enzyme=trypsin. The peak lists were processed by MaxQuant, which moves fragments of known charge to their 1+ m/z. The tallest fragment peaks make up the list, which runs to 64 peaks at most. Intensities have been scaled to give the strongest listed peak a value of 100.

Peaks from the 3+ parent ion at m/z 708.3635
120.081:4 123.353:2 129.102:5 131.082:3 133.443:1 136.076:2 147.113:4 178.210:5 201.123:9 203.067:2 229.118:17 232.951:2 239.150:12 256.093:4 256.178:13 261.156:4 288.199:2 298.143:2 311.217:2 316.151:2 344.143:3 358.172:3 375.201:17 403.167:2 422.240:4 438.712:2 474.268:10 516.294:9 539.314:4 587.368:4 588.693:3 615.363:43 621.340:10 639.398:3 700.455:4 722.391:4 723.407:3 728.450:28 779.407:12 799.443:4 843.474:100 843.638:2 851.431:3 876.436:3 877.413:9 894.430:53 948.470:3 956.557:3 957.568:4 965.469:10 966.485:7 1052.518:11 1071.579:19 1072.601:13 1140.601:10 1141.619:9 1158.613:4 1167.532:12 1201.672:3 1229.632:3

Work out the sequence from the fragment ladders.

A precursor at m/z 708.3635 with charge 3+ means a neutral mass of 2122.069 Da.

y ladder from the C-terminus, baseline water + proton = 19.018:
y1 147.113: +128.095 = K
y2 261.156: +114.043 = N
y3 375.201: +114.045 = N
y4 474.268: +99.067 = V
y5 621.340: +147.072 = F
y6 722.391: +101.051 = T
y7 779.407: +57.016 = G
y8 894.430: +115.023 = tentatively D
y9 965.469: +71.039 = A
y10 1052.518: +87.049 = S
y11 1167.532: +115.014 = D
Taking the last y ion from MH+ leaves 955.54 = a gap, not read here

Take a proton (1.007) as the start and read the b series from the N-terminus:
b2 256.178: +255.171 = possibly R + V (order not shown)
b4 516.294: +260.116 = possibly L/I + M(+15.99), or P + Y (order not shown)
b5 615.363: +99.069 = V
b6 728.450: +113.087 = L/I
b7 843.474: +115.024 = D
b8 956.557: +113.083 = L/I
b9 1071.579: +115.022 = D
b10 1158.613: +87.034 = S

Combined: <255.171><260.116>VLDLDSA<115.023>GTFVNNK. These steps give only the mass of each gap. I and L are not distinguished.

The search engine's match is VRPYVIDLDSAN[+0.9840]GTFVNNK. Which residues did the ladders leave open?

255.171 = VR (calculated 255.170)
260.116 = PY (calculated 260.116)
115.023 = N[+0.9840] (calculated 115.027)
Peptide mass: 2122.069 Da (calculated).

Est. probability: 99%
Fragment ions: 120.081 -> b2-NH3^2+, 129.102 -> y1-H2O, 131.082 -> y2^2+, 136.076 -> Imm-Y, 147.113 -> y1, 201.123 -> ID-CO internal, 203.067 -> DS internal, 229.118 -> ID internal, 239.150 -> b2-NH3, 256.178 -> b2, 261.156 -> y2, 316.151 -> LDS internal, 344.143 -> DLD internal, 358.172 -> y3-NH3, 375.201 -> y3, 422.240 -> b7^2+, 438.712 -> y8-H2O^2+, 474.268 -> y4, 516.294 -> b4, 587.368 -> a5, 615.363 -> b5, 621.340 -> y5, 700.455 -> a6, 722.391 -> y6, 728.450 -> b6, 779.407 -> y7, 843.474 -> b7, 877.413 -> y8-NH3, 894.430 -> y8, 956.557 -> b8, 965.469 -> y9, 1052.518 -> y10, 1071.579 -> b9, 1140.601 -> b10-H2O, 1158.613 -> b10, 1167.532 -> y11